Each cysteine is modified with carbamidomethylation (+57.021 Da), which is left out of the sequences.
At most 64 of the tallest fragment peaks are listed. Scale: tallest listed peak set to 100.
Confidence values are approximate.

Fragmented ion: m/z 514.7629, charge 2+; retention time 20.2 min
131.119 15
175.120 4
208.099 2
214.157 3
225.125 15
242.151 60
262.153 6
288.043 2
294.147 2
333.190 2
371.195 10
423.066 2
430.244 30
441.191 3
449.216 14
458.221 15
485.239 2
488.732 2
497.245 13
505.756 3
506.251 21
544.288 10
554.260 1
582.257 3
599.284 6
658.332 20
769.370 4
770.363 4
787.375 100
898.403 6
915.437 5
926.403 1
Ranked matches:
1) LQENNPASR (high)
Mods: none | Calculated monoisotopic mass: 1027.5047 Da | Protein's organism: Homo sapiens | Observed mass: 1027.511 Da | Order not fixed by the main ion series: none
Matched peaks:
  175.120 y1
  214.157 a2
  225.125 b2-17
  242.151 b2
  262.153 y2
  333.190 y3
  371.195 b3
  430.244 y4
  449.216 y8-18^2+
  458.221 y8^2+
  485.239 b4
  505.756 p-18^2+
  506.251 p-17^2+
  544.288 y5
  582.257 b5-17
  599.284 b5
  658.332 y6
  769.370 y7-18
  787.375 y7
  898.403 y8-17
  915.437 y8

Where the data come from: This sample is of Homo sapiens origin. For these spectra the fragmentation method was HCD.